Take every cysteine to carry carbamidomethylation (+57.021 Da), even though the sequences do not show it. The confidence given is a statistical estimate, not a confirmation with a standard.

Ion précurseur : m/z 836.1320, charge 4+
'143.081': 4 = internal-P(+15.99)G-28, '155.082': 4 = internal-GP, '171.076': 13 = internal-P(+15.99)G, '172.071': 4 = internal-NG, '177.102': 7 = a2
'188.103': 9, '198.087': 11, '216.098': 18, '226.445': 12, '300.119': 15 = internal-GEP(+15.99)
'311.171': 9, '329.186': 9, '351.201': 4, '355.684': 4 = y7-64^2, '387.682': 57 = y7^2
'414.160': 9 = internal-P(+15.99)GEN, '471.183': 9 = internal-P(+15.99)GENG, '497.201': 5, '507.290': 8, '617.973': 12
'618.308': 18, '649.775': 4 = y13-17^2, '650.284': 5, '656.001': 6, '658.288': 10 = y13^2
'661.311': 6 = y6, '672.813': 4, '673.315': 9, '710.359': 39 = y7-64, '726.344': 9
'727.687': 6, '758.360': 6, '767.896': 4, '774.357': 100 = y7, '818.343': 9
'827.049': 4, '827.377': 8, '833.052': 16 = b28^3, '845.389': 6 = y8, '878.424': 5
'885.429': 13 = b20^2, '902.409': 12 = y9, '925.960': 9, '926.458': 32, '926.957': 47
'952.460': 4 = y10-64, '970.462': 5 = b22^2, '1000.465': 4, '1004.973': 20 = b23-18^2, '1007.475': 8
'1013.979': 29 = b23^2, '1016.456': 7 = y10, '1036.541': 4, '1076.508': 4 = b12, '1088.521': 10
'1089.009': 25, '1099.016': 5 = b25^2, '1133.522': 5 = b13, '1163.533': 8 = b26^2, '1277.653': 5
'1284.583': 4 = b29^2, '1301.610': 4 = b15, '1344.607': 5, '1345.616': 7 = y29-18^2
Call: GFSGLDGAKGDAGPAGPKGEP(+15.99)GSP(+15.99)GENGAP(+15.99)GQM(+15.99)GPR (30%); alternatively GFSGLDGAKGDAGPAGPKGEP(+15.99)GSP(+15.99)GENGAP(+15.99)GQMGP(+15.99)R (5%)

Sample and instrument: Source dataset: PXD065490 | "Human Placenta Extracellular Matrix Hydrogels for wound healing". Sampled organism(s): Homo sapiens. Conditions of this sample: material: decellularized placental extracellular matrix. Digestion enzyme: trypsin. For these measurements the instrument was Orbitrap Exploris 480.